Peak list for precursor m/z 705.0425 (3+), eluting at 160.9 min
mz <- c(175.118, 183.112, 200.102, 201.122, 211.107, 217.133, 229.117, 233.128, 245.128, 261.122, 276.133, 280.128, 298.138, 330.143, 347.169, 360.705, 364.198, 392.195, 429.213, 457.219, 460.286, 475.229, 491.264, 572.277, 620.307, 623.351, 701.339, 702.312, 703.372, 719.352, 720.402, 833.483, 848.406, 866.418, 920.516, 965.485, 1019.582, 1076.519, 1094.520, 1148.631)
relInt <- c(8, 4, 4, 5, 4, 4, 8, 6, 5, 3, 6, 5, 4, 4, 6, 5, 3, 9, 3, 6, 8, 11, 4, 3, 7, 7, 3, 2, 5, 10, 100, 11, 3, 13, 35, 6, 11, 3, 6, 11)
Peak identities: {"y1": 175.118, "y4": 460.286, "y5": 623.351, "y6": 720.402, "y6^2": 360.705, "y7": 833.483, "y8": 920.516, "y9": 1019.582, "y10": 1148.631, "b2": 200.102, "b3": 347.169, "b4": 475.229, "b5": 572.277, "b6": 719.352, "b7": 866.418, "b8": 965.485, "b9": 1094.520, "y6-NH3": 703.372, "b3-NH3": 330.143, "b4-H2O": 457.219, "b6-H2O": 701.339, "b6-NH3": 702.312, "b7-H2O": 848.406, "b9-H2O": 1076.519, "int. SL-H2O": 183.112, "int. SL": 201.122, "int. VE-H2O": 211.107, "int. PF-CO": 217.133, "int. VE": 229.117, "int. PY-CO": 233.128, "int. PF": 245.128, "int. PY": 261.122, "int. FQ": 276.133, "int. PFF": 392.195, "int. PFFV": 491.264, "int. PFFVE": 620.307}
First choice: QAFQPFFVEVSLPYSVVR (99%)
PTMs: none | Monoisotopic mass: 2112.1044 Da | Mass error: +0.6 ppm | Explained intensity: 95% | Cleavages seen: 14 of 17 | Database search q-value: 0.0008 | Neutral mass: 2112.106 Da | Order taken from the database: Q1-A2, S15-V17

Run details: Enzymatic digestion was performed using trypsin. Instrument: Q Exactive Plus.